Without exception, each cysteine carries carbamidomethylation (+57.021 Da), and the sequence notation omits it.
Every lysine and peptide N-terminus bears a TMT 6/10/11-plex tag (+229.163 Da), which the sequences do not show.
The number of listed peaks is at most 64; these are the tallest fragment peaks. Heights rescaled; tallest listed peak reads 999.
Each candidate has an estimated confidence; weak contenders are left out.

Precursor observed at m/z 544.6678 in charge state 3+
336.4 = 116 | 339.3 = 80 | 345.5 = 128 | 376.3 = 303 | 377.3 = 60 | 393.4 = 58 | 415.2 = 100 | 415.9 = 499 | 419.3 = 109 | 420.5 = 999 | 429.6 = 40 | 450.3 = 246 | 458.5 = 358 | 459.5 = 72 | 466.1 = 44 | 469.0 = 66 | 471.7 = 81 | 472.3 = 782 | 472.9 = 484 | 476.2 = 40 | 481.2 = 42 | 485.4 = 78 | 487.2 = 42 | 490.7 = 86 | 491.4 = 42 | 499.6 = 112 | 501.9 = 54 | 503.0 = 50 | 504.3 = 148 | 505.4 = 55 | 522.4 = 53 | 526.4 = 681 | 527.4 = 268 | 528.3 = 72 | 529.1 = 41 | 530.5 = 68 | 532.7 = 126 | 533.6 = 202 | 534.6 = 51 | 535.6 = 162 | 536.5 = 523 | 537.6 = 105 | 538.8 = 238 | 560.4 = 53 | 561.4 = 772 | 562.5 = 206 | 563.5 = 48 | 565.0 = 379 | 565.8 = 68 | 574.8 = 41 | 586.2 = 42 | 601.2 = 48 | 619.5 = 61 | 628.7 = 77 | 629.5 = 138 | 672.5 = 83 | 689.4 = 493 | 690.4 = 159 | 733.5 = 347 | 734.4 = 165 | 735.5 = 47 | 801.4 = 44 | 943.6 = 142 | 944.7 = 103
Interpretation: ILYNPLQGQK - 0.99
Calculated monoisotopic mass: 1630.9812 Da | Matched intensity: 51% | Bond coverage: 7 of 9 | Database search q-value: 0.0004 | Organism: Homo sapiens
Ions assigned: {"b6^2+": 472.3, "y3": 561.4, "b7^2+": 536.5, "b5^2+": 415.9, "y4": 689.4, "b8^2+": 565.0, "b4": 733.5, "y1": 376.3, "y6^2+": 450.3, "p-H2O^3+": 538.8, "y3 isotope": 562.5, "b4 isotope": 734.4, "y4 isotope": 690.4, "y2": 504.3, "b6": 943.6, "y4^2+": 345.5, "b6 isotope": 944.7, "b3": 619.5, "y1 isotope": 377.3, "y2 isotope": 505.4}

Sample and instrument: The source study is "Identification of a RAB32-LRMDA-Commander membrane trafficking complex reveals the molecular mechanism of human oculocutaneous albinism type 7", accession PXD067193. The biological material was derived from Homo sapiens. The study identifies LRMDA as a Commander (Retriever) binding protein that links Commander to RAB32, and tests its role in melanosome biogenesis and oculocutaneous albinism type 7. GFP-trap interactomes of GFP-LRMDA (wild type and point mutants) versus GFP in RPE1-hTERT cells, and of GFP-VPS26C in MNT1 melanocytes, were quantified with TMT multiplexed proteomics. Sample details: material: GFP-trap pulldown from cultured cells; treatment: GFP-trap pull-down; method: TMT 10plex, high-pH fractionated, SPS-MS3, Proteome Discoverer result file. Proteins were subjected to digestion with trypsin. Fragmentation was carried out by CID. Fragment masses are of low resolution, good to about 0.5 m/z.